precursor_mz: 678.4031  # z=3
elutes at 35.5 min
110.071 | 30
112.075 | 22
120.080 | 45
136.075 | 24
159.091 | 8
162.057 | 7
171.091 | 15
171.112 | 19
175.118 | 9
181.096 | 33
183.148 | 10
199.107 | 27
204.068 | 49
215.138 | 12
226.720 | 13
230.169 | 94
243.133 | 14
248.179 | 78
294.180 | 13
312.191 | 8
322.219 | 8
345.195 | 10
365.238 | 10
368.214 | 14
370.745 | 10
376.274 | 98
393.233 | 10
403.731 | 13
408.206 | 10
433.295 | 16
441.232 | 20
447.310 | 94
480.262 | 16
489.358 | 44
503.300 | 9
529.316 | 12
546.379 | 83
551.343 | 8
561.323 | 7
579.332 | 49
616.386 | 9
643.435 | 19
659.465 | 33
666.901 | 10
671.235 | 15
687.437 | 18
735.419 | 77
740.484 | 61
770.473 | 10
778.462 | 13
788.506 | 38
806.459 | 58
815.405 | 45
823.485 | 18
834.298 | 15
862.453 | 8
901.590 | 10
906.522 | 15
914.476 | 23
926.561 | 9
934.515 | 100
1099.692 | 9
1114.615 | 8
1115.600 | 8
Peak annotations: 136.075 [imm Y], 171.112 [VA internal], 181.096 [PT-H2O internal], 199.107 [PT internal], 215.138 [TI internal], 230.169 [tag ion], 243.133 [IE internal], 294.180 [PTI-H2O internal], 312.191 [PTI internal], 365.238 [a1], 376.274 [y1], 393.233 [b1], 441.232 [PTIE internal], 447.310 [y2], 480.262 [b2], 546.379 [y3], 551.343 [a3], 561.323 [b3-H2O], 579.332 [b3], 659.465 [y4], 735.419 [b5], 778.462 [a6], 788.506 [y5], 806.459 [b6], 901.590 [y6], 906.522 [a7], 934.515 [b7], 1099.692 [y8], 1114.615 [b9-H2O], 1115.600 [b9-NH3]
Match: (tmt)-YSVVGAQPTIEIVAK(tmt)
How sure: 99%
Modified residues: a TMT 6/10/11-plex tag on the N-terminus and a TMT 6/10/11-plex tag on K15; Monoisotopic mass: 2032.1974 Da; Precursor error: -4.9 ppm; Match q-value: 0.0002; Observed mass: 2032.187 Da; Residues the ladder does not order: V4-G5, P8-T9

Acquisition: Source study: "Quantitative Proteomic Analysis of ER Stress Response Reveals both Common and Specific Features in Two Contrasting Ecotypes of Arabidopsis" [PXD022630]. Sample origin: Arabidopsis thaliana. Recorded for this sample: material: whole seedlings. Proteins were subjected to digestion with trypsin. Acquisition details: instrument Q Exactive, fragmentation HCD.